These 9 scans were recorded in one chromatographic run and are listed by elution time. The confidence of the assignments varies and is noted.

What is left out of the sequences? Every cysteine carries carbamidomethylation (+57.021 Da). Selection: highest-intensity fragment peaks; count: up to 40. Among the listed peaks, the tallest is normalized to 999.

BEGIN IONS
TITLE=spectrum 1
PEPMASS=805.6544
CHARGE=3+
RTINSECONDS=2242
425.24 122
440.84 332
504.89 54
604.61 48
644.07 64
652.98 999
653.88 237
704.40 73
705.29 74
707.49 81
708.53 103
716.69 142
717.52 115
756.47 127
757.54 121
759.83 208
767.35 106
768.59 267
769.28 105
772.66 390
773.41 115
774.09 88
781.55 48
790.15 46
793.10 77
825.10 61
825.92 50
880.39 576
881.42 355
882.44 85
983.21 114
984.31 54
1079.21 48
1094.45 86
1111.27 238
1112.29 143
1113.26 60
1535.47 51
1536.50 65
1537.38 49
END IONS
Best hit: SEM[+15.9949]CENSEQPQAQPET[+79.9663]PTQK (fairly confident); or SEM[+15.9949]CENSEQPQAQPETPT[+79.9663]QK (doubtful)
Too few site-determining ions to place the modification firmly.
Mass error: +0.4 ppm
Bond coverage: 7 of 19
From protein: Reticulon-3 (Rtn3, Q9ES97)
Location: 509-528
Fragment annotation (first sequence): 880.39 [y7], 440.84 [y7(2+)], 504.89 [y8(2+)], 1079.21 [y9], 716.69 [y12(2+)], 781.55 [y13(2+)], 825.10 [y14(2+)], 767.35 [b6], 983.21 [b8], 1111.27 [b9], 704.40 [b12(2+)], 1535.47 [b13], 768.59 [b13(2+)], 652.98 [y11(2+) or b5], 984.31 [b8+i], 1112.29 [b9+i]

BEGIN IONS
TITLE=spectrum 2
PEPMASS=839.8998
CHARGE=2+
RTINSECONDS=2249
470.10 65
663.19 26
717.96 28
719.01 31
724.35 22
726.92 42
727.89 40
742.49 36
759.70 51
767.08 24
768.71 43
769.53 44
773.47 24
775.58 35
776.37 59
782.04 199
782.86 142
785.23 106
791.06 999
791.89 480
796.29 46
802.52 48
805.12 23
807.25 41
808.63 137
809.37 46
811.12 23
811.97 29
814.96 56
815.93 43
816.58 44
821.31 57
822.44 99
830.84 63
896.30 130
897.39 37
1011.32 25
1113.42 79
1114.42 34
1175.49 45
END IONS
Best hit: RTS[+79.9663]TQENVHLSQAK (doubtful); or RTST[+79.9663]QENVHLSQAK (doubtful); or RT[+79.9663]STQENVHLSQAK (doubtful)
Too few site-determining ions to place the modification firmly.
Fragment annotation (first sequence): 782.04 [y7], 896.30 [y8], 791.06 [parent-H3PO4(2+)], 897.39 [y8+i]

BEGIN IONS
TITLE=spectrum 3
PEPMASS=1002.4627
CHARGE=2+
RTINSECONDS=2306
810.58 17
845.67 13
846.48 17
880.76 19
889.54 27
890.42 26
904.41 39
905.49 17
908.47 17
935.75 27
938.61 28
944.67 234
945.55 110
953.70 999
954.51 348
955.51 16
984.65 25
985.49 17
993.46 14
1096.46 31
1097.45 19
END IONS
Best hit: SKEEQELHDIHS[+79.9663]TRSK (doubtful); or SKEEQELHDIHSTRS[+79.9663]K (doubtful); or SKEEQELHDIHST[+79.9663]RSK (doubtful)
Too few site-determining ions to place the modification firmly.
Fragment annotation (first sequence): 1096.46 [b9], 953.70 [parent-H3PO4(2+)], 1097.45 [b9+i]

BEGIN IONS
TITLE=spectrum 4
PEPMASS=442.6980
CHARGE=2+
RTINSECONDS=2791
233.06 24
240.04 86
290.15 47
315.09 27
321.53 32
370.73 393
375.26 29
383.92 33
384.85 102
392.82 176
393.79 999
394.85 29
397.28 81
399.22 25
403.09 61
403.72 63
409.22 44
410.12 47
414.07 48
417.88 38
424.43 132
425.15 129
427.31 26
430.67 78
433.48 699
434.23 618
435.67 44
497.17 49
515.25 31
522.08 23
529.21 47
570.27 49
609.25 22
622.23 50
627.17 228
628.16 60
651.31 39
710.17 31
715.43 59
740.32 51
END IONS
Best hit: GSLGS[+79.9663]LDR (confident)
Mass error: +1.6 ppm
Bond coverage: 6 of 7
From protein: Splicing regulator ARVCF (Arvcf, P98203)
Location: 333-340
Fragment annotation: 290.15 [y2], 403.09 [y3], 570.27 [y4], 627.17 [y5], 740.32 [y6], 370.73 [y6(2+)], 315.09 [b4], 710.17 [b7], 529.21 [y5-H3PO4], 609.25 [y5-H2O], 240.04 [b3-H2O], 497.17 [b6-H3PO4], 393.79 [parent-H3PO4(2+)], 433.48 [parent-H2O(2+)], 628.16 [y5+i]

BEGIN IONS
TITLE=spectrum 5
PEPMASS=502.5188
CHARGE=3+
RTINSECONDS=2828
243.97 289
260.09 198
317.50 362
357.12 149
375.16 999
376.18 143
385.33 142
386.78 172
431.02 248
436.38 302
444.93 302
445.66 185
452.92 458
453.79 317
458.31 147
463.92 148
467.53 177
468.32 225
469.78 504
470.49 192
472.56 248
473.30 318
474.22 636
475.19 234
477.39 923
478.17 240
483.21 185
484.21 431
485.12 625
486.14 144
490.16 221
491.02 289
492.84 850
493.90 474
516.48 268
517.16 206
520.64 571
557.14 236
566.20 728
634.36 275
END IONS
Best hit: GCS[+79.9663]QDDECVSLR (fairly confident)
Mass error: +1.5 ppm
Bond coverage: 3 of 11
From protein: Disks large-associated protein 1 (Dlgap1, Q9D415)
Location: 507-518
Fragment annotation: 375.16 [y3], 474.22 [y4], 634.36 [y5], 436.38 [b7(2+)], 516.48 [b8(2+)], 566.20 [b9(2+)], 467.53 [b8-H3PO4(2+)], 357.12 [y3-H2O or a3], 469.78 [parent-H3PO4(3+)], 376.18 [y3+i], 475.19 [y4+i]

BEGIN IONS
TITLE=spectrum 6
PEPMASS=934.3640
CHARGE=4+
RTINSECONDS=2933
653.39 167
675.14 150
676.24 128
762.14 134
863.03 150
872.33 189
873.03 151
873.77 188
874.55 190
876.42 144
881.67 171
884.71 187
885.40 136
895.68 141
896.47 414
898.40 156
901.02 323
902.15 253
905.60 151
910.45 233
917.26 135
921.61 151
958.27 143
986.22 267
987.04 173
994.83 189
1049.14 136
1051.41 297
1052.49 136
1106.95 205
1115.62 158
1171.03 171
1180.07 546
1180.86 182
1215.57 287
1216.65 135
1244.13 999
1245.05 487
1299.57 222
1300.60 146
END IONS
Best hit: CEQEQSTGEAQGAEQLQDAEEEKDDS[+79.9663]NEEENK (fairly confident)
Mass error: -1.6 ppm
Bond coverage: 8 of 31
From protein: Thioredoxin-related transmembrane protein 4 (Tmx4, Q8C0L0)
Location: 222-253
Fragment annotation: 994.83 [y16(2+)], 1051.41 [y17(2+)], 1115.62 [y18(2+)], 1180.07 [y19(2+)], 1244.13 [y21(2+)], 896.47 [y23(3+)], 958.27 [y25(3+)], 675.14 [b5], 762.14 [b6 or y6], 873.77 [b16(2+) or y14(2+)], 1215.57 [y20(2+) or b22-H2O(2+)]

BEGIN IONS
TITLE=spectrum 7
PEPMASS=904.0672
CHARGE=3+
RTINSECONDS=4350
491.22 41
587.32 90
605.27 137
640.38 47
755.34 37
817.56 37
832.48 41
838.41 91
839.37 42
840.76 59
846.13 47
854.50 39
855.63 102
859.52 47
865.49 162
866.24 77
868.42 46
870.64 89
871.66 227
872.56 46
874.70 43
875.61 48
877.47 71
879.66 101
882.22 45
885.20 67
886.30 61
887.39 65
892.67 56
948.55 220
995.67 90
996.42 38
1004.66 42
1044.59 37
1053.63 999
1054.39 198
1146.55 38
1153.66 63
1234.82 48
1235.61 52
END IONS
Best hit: GAIYSIPISEDGGGGSST[+79.9663]PEDPAEAPR (doubtful); or GAIYSIPISEDGGGGSS[+79.9663]TPEDPAEAPR (doubtful); or GAIYSIPISEDGGGGS[+79.9663]STPEDPAEAPR (doubtful)
Too few site-determining ions to place the modification firmly.
From protein: Brevican core protein (Bcan, Q61361)
Location: 398-424
Fragment annotation (first sequence): 640.38 [y6], 755.34 [y7], 491.22 [y9(2+)], 948.55 [y19(2+)], 1053.63 [y21(2+)], 1153.66 [y23(2+)], 605.27 [b6], 1146.55 [b11], 865.49 [b18(2+)], 587.32 [b6-H2O], 871.66 [parent-H3PO4(3+)]

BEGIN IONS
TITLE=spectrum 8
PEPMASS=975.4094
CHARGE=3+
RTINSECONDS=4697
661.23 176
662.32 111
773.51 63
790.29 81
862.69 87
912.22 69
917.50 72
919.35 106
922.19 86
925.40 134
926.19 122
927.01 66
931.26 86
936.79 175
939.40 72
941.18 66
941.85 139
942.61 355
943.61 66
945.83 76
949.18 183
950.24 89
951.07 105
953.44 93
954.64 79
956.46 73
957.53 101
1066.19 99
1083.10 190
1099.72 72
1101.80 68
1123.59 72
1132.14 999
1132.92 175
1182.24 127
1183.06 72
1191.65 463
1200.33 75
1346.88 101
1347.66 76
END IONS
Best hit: LQSDSS[+79.9663]SSTQVFESVDEVEQTEAEGR (doubtful); or LQSDS[+79.9663]SSSTQVFESVDEVEQTEAEGR (doubtful); or LQSDSSS[+79.9663]STQVFESVDEVEQTEAEGR (doubtful); or LQS[+79.9663]DSSSSTQVFESVDEVEQTEAEGR (doubtful)
Too few site-determining ions to place the modification firmly.
Fragment annotation (first sequence): 790.29 [y7], 919.35 [y8], 862.69 [y15(2+)], 1200.33 [b11], 1132.14 [b20(2+)], 1346.88 [b24(2+)], 1083.10 [b20-H3PO4(2+)], 942.61 [parent-H3PO4(3+)]

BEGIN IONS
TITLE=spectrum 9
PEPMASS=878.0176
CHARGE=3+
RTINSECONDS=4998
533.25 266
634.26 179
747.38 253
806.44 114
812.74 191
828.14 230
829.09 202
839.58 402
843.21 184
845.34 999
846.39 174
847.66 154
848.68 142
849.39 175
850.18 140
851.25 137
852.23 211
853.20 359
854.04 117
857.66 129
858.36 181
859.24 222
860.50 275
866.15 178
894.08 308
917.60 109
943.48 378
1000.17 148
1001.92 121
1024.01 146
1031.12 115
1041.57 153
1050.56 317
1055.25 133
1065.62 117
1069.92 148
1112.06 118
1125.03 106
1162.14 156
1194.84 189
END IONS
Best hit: YVEDT[+79.9663]DGSS[+79.9663]PEDLM[+15.9949]AVLTGAEEK (tentative); or YVEDTDGS[+79.9663]S[+79.9663]PEDLM[+15.9949]AVLTGAEEK (tentative); or Y[+79.9663]VEDTDGSS[+79.9663]PEDLM[+15.9949]AVLTGAEEK (doubtful)
Too few site-determining ions to place the modification firmly.
From protein: Reticulon-3 (Rtn3, Q9ES97)
Location: 589-611
Fragment annotation (first sequence): 533.25 [y5], 634.26 [y6], 747.38 [y7], 917.60 [y9], 858.36 [b14(2+)], 894.08 [b15(2+)], 943.48 [b16(2+)], 1000.17 [b17(2+)], 1050.56 [b18(2+)], 1112.06 [y20-H2O(2+)], 1041.57 [b18-H2O(2+)], 1069.92 [b19-H2O(2+)], 1065.62 [b20-H3PO4(2+)], 849.39 [b8-H3PO4 or b14-H2O(2+)], 845.34 [parent-H3PO4(3+)]

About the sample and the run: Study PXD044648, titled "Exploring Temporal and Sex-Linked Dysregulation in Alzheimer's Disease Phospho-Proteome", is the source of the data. This one is from Mus musculus. Global hippocampal phosphoproteome profiling of the 5XFAD familial Alzheimer's disease mouse model versus wild-type mice across three ages (three, six and nine months) with equal numbers of males and females. These runs belong to the nine-month time point. Conditions of this sample: material: hippocampus; time: 9 months of age; extract: TiO2-enriched phosphopeptides. The protein sample was treated with trypsin for digestion. Data were collected with CID fragmentation on LTQ Orbitrap Elite. Fragments were measured at unit resolution, so match them within 0.5 m/z.